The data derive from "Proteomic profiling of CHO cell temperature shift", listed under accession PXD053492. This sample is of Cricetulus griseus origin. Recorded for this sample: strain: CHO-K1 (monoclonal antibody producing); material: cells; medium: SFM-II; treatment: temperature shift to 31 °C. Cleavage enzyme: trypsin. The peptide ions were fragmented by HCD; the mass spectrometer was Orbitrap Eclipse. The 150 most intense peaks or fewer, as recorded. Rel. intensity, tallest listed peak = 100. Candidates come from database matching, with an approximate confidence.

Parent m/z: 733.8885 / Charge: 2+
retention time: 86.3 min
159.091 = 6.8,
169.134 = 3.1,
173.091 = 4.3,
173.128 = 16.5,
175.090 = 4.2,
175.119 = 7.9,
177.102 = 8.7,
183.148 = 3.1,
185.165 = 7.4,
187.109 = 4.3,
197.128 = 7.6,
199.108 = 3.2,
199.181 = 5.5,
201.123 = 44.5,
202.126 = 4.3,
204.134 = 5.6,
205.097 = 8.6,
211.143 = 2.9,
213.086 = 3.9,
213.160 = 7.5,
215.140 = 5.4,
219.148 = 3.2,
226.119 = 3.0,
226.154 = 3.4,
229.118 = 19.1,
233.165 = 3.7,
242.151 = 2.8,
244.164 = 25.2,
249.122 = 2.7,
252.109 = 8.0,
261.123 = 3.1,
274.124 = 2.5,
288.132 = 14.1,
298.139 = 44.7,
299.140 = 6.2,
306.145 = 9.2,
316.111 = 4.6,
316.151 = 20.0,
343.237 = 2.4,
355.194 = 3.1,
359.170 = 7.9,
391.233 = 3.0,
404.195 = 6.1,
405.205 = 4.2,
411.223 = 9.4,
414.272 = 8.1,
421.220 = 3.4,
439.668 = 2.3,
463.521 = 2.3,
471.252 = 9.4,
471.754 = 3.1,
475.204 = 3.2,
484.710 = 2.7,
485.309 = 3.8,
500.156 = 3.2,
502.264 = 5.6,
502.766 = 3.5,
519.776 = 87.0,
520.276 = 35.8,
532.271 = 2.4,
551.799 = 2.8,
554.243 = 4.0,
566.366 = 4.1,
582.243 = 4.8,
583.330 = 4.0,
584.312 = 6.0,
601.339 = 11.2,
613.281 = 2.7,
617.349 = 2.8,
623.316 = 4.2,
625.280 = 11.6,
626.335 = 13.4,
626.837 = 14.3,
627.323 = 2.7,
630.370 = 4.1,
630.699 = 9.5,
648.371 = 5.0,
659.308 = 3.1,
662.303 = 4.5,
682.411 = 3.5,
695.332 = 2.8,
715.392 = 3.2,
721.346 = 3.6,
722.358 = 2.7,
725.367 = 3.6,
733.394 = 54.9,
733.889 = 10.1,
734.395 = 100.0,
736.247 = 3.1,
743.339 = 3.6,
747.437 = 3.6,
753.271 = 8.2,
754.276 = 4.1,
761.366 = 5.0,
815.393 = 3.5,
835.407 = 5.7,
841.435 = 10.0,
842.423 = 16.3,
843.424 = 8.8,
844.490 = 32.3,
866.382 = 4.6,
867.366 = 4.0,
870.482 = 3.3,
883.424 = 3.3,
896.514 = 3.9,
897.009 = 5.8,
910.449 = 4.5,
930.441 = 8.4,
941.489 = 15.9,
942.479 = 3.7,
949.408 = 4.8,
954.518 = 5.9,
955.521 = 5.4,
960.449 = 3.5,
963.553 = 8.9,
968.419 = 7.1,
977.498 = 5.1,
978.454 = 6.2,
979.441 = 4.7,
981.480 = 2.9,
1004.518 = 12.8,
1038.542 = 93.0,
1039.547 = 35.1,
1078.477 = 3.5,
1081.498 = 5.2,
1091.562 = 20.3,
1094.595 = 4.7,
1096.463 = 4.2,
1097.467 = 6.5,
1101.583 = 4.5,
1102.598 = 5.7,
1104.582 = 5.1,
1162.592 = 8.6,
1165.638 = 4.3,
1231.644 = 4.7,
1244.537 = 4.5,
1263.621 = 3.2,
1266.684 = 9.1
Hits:
1. DISLPPETEAPLGK (99%)
Modifications: none
Precursor mass error: -2.7 ppm
Matched intensity: 37%
Order taken from the database: D1-I2, P6-E7, T8-E9, P11-L12, G13-K14
Interpreted peaks:
187.109 → y2-NH3
201.123 → a2
202.126 → a2 isotope
204.134 → y2
229.118 → b2
298.139 → b3-H2O
299.140 → b3-H2O isotope
316.151 → b3
411.223 → b4-H2O
414.272 → y4
471.252 → y9 2+
471.754 → y9 2+ isotope
485.309 → y5
519.776 → y10 2+
520.276 → y10 2+ isotope
554.243 → int(PPETE)
625.280 → int(PPETEA)
715.392 → y7
725.367 → prec-NH3 2+
733.889 → prec 2+
835.407 → b8-H2O
941.489 → y9
1038.542 → y10
1039.547 → y10 isotope